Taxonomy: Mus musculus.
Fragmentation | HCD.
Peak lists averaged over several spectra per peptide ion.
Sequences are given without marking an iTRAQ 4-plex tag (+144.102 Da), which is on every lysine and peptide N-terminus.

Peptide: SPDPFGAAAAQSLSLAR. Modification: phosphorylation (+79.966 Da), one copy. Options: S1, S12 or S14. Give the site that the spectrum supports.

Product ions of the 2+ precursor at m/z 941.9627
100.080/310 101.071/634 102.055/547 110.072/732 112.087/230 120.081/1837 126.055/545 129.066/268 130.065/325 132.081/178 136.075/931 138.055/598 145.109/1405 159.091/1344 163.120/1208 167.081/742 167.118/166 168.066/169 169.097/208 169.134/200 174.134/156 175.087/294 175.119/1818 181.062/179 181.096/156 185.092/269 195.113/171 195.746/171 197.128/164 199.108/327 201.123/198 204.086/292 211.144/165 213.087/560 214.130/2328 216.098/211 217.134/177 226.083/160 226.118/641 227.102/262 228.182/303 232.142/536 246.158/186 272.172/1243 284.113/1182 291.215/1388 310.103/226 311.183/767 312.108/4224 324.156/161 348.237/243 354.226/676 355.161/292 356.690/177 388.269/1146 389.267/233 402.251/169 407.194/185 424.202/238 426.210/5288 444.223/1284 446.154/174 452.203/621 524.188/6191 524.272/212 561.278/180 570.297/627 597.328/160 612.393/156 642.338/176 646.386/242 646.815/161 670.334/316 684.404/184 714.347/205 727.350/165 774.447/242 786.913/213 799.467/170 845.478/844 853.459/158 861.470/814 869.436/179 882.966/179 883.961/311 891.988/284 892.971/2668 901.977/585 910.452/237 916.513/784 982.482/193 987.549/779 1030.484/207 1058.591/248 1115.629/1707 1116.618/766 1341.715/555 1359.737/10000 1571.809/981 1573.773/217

Checked against b(1) at 312.108, b(3) at 524.188 and y(14) at 1359.737: S1 fits, no fit for S12. Placement on S1 fits b(1) at 312.108, b(3) at 524.188 and y(14) at 1359.737; placement on S14 does not. The residue carrying it is S1: S[+79.9663]PDPFGAAAAQSLSLAR.

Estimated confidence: very strong
Peaks accounted for: [(175.119, "y(1)"), (246.158, "y(2)"), (646.386, "y(6)"), (774.447, "y(7)"), (845.478, "y(8)"), (916.513, "y(9)"), (987.549, "y(10)"), (1058.591, "y(11)"), (1115.629, "y(12)"), (1359.737, "y(14)"), (1571.809, "y(16)"), (312.108, "b(1)"), (524.188, "b(3)"), (1341.715, "y(14)-18"), (311.183, "b(2)-98"), (426.210, "b(3)-98"), (670.334, "b(5)-98"), (727.350, "b(6)-98"), (869.436, "b(8)-98"), (284.113, "a(1)"), (892.971, "prec-98^2+"), (129.066, "internal-GA"), (185.092, "internal-PD-28"), (201.123, "internal-SL"), (213.087, "internal-PD"), (216.098, "internal-QS"), (444.223, "internal-PFGAA"), (101.071, "Q immonium"), (112.087, "R-17 immonium"), (120.081, "F immonium"), (145.109, "intact tag"), (1116.618, "y(12) iso1")]